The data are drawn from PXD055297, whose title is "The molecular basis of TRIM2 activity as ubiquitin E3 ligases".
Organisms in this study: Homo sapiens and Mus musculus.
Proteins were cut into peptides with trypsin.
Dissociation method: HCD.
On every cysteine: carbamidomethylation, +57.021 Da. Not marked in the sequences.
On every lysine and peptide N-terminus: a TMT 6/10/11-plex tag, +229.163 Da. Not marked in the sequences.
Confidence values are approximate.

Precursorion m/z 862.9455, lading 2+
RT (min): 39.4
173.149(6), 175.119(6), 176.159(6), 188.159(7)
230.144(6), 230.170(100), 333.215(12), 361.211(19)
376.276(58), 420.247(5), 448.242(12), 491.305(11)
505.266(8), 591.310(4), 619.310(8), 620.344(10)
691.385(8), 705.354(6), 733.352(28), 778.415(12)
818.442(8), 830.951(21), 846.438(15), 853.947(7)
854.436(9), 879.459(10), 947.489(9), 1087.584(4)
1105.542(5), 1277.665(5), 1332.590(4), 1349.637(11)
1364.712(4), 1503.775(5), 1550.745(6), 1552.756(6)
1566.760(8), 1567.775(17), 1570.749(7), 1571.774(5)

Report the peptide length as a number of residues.
The peptide is 12 residues long.

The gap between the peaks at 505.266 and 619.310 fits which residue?
The spacing comes out at 114.044. That corresponds to asparagine (N), residue mass 114.043.

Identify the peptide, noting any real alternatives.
{"MSGNNLTSAEDK": 0.99}

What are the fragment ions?
230.170: tag ion
376.276: y1
733.352: b5
361.211: b1
846.438: b6
448.242: b2
333.215: a1
778.415: y5
1349.637: b11
491.305: y2
620.344: y3
879.459: y6
854.436: p-NH3(2+)
947.489: b7
505.266: b3
619.310: b4
818.442: a6
691.385: y4
853.947: p-H2O(2+)
705.354: a5
420.247: a2
1277.665: y10
1105.542: b9
1364.712: y11
1332.590: b11-NH3